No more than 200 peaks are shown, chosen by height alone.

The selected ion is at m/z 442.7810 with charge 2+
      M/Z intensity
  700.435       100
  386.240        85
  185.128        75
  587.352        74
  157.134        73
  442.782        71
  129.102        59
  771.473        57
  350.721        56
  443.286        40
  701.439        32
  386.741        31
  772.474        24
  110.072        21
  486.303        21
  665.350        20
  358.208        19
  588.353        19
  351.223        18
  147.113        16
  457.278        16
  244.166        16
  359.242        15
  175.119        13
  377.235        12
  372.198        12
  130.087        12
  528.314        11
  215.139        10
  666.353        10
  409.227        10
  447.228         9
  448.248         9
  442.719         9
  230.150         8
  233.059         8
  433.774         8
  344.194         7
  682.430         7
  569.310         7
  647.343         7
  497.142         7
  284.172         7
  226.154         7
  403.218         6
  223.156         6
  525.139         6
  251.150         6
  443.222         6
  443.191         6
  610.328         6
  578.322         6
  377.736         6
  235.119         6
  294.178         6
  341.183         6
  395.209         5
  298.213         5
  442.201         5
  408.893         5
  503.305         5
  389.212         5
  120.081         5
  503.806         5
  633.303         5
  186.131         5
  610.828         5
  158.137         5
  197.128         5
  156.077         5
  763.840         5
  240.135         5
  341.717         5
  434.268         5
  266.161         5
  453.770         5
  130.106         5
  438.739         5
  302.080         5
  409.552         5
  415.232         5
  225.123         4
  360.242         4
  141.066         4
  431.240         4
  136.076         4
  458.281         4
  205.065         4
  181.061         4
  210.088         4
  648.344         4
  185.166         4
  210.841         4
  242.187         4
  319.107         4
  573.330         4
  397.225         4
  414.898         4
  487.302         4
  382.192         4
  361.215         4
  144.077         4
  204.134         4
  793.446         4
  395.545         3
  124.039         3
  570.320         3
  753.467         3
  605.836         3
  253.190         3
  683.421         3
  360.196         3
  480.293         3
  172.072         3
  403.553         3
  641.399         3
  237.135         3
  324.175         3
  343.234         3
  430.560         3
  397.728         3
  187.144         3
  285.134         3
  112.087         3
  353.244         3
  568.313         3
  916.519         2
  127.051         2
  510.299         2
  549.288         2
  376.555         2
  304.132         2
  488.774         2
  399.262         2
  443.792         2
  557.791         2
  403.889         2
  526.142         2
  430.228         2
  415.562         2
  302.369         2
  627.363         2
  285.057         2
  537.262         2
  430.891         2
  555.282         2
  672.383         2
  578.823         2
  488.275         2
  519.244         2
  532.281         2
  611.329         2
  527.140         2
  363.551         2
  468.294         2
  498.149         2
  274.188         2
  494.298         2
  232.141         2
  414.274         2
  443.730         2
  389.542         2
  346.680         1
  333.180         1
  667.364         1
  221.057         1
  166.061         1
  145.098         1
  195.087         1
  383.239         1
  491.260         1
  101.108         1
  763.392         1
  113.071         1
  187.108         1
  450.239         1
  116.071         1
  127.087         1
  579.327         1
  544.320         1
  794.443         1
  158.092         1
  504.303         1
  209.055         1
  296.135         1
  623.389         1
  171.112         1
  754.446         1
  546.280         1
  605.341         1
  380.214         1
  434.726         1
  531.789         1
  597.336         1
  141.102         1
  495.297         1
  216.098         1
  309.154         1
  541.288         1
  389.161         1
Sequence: LALTKNPK (50%); or IALTKNPK (50%)
Peaks accounted for (top candidate): imm. K = 101.108 | y1-H2O = 129.102 | y1-NH3 = 130.087 | y1-H2O isotope = 130.106 | y1 = 147.113 | a2 = 157.134 | a2 isotope = 158.137 | b2 = 185.128 | b2 isotope = 186.131 | LT-CO internal = 187.144 | LT-H2O internal = 197.128 | LT internal = 215.139 | y2-H2O = 226.154 | TK internal = 230.150 | y2 = 244.166 | y5++ = 294.178 | b3 = 298.213 | y3-NH3 = 341.183 | y6-H2O++ = 341.717 | LTK internal = 343.234 | TKN internal = 344.194 | y6++ = 350.721 | y6++ isotope = 351.223 | y3 = 358.208 | b7-NH3++ = 361.215 | y7-H2O++ = 377.235 | y7-H2O++ isotope = 377.736 | y7++ = 386.240 | y7++ isotope = 386.741 | b4 = 399.262 | ALTK internal = 414.274 | precursor-H2O++ = 433.774 | precursor-NH3++ = 434.268 | precursor++ = 442.782 | precursor++ isotope = 443.286 | precursor++ 2nd isotope = 443.792 | LTKN internal = 457.278 | LTKN internal isotope = 458.281 | y4-H2O = 468.294 | y4 = 486.303 | y4 isotope = 487.302 | y5 = 587.352 | y5 isotope = 588.353 | b6-H2O = 623.389 | b6 = 641.399 | y6-H2O = 682.430 | y6 = 700.435 | y6 isotope = 701.439 | y7-H2O = 753.467 | y7-NH3 = 754.446 | y7 = 771.473 | y7 isotope = 772.474

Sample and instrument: Sampled organism(s): Homo sapiens. Conditions of this sample: material: cultured breast cancer cells. The digestion used trypsin. Precursors were fragmented using HCD.